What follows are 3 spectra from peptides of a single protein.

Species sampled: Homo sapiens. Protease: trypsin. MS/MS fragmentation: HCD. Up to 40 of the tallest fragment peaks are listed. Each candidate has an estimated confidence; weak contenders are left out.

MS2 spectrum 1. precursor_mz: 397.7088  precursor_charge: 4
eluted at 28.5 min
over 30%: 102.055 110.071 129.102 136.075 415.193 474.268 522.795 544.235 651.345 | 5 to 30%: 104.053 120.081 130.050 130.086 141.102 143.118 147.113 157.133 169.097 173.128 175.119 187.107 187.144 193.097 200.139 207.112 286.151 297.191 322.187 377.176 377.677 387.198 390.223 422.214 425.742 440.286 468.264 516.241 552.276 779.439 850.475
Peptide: REEEPPAKVTEFR (prob. 0.99)
Peak labels: [(175.119, "y1"), (322.187, "y2"), (552.276, "y4"), (651.345, "y5"), (779.439, "y6"), (390.223, "y6^2"), (850.475, "y7"), (425.742, "y7^2"), (474.268, "y8^2"), (522.795, "y9^2"), (286.151, "b2"), (415.193, "b3"), (544.235, "b4"), (387.198, "a3"), (516.241, "a4"), (141.102, "int. PA-28"), (169.097, "int. PA"), (200.139, "int. AK"), (297.191, "int. PAK"), (102.055, "Imm-E"), (120.081, "Imm-F")]

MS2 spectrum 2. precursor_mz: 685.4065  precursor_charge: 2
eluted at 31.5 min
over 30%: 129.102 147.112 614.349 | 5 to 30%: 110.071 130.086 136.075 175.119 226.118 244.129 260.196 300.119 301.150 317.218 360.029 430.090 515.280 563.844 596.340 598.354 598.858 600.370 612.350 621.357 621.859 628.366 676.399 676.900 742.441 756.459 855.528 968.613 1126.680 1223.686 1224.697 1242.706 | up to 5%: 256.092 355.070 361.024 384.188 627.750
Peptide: KDGTLLKPAEGIK (prob. 0.99)
Peak labels: [(147.112, "y1"), (260.196, "y2"), (317.218, "y3"), (614.349, "y6"), (742.441, "y7"), (855.528, "y8"), (968.613, "y9"), (1126.680, "y11"), (563.844, "y11^2"), (621.357, "y12^2"), (244.129, "b2"), (301.150, "b3"), (515.280, "b5"), (628.366, "b6"), (756.459, "b7"), (1223.686, "b12"), (612.350, "b12^2"), (129.102, "y1-18"), (130.086, "y1-17"), (596.340, "y6-18"), (226.118, "b2-18"), (384.188, "b4-18"), (600.370, "a6"), (676.399, "prec-18^2"), (621.859, "y12^2 isotope"), (676.900, "prec-18^2 isotope"), (1224.697, "b12 isotope")]

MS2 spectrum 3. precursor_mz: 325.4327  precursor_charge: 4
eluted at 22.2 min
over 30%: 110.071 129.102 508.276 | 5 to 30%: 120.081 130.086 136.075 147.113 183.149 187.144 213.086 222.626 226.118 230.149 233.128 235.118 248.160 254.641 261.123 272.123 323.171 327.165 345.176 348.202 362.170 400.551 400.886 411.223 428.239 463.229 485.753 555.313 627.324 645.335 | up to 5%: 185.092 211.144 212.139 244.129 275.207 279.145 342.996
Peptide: VTKDPIHPYTK (prob. 0.99)
Peak labels: [(147.113, "y1"), (248.160, "y2"), (411.223, "y3"), (508.276, "y4"), (254.641, "y4^2"), (645.335, "y5"), (323.171, "y5^2"), (428.239, "y7^2"), (485.753, "y8^2"), (400.551, "y10^3"), (222.626, "b4^2"), (129.102, "y1-18"), (130.086, "y1-17"), (230.149, "y2-18"), (627.324, "y5-18"), (183.149, "int. PI-28"), (185.092, "int. DP-28"), (211.144, "int. PI"), (213.086, "int. DP"), (233.128, "int. PY-28"), (235.118, "int. HP"), (244.129, "int. KD"), (261.123, "int. PY"), (327.165, "int. TKD-18"), (345.176, "int. TKD"), (348.202, "int. PIH"), (362.170, "int. PYT"), (463.229, "int. DPIH"), (110.071, "Imm-H"), (136.075, "Imm-Y"), (400.886, "y10^3 isotope")]

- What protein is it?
  Titin (TTN, Q8WZ42).